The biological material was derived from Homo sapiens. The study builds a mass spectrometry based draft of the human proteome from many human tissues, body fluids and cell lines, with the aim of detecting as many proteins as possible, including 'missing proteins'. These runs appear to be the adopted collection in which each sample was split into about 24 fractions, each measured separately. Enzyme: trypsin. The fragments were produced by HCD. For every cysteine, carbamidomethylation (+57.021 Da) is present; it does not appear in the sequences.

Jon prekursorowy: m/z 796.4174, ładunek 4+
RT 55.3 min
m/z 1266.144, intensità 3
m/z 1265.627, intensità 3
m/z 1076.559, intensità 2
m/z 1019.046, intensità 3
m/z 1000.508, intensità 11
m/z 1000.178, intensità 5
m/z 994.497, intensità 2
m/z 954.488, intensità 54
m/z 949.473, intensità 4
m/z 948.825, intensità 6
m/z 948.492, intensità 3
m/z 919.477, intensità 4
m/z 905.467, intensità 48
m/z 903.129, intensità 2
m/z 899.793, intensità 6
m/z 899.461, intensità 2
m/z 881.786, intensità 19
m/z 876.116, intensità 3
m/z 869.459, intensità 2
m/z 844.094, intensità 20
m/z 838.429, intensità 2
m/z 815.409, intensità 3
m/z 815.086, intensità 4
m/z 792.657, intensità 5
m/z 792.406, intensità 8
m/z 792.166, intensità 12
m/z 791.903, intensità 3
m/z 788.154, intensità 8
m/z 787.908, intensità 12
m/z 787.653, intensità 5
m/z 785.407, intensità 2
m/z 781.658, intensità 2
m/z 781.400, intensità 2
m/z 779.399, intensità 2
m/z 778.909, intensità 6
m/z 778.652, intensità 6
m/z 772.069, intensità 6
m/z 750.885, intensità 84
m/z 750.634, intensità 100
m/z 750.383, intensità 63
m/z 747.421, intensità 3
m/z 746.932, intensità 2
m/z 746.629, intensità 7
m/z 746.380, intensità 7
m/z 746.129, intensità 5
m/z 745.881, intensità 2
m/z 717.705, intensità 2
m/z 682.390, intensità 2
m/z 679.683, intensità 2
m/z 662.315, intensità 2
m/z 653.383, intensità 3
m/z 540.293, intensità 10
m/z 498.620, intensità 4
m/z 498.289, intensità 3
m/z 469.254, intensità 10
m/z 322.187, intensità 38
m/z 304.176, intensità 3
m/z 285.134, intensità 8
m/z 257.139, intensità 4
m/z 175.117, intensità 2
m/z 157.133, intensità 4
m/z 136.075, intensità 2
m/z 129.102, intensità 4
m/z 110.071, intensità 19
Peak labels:
110.07,imm. H
136.08,imm. Y
157.13,a2+
175.12,y1+
257.14,int HF-CO
285.13,int HF
304.18,b3-H2O+
322.19,b3+
469.25,b4+
498.29,y11+++
498.62,y11+++ isotope
540.29,b5+
653.38,b6+
682.39,y10++
717.71,y17+++
746.93,y11++
750.38,y24++++
750.63,y24++++ isotope
750.89,y24++++ 2nd isotope
772.07,y18+++
778.65,y25++++
778.91,y25++++ isotope
779.40,b14-H2O++
791.90,precursor-H2O++++
792.17,precursor-NH3++++
815.09,y19+++
844.09,y20+++
869.46,b8+
881.79,y21+++
905.47,y22+++
919.48,y14++
954.49,y23+++
1000.18,y24+++
1000.51,y24+++ isotope
1019.05,y16++
1265.63,y20++
Interpretation: ALHFAISEYNKATEDEYYRRPLQVLR 99%
Modified residues: none
Calculated mass: 3181.6309 Da
Precursor mass error: +3.0 ppm
Bonds covered: 14 of 25
Protein: Cystatin-S (CST4, P01036)
Position in protein: 47-72
Taxon: Homo sapiens
Precursor neutral mass: 3181.640 Da
Stretches of unproven order: K11-A12, T13-D15, Y17-L25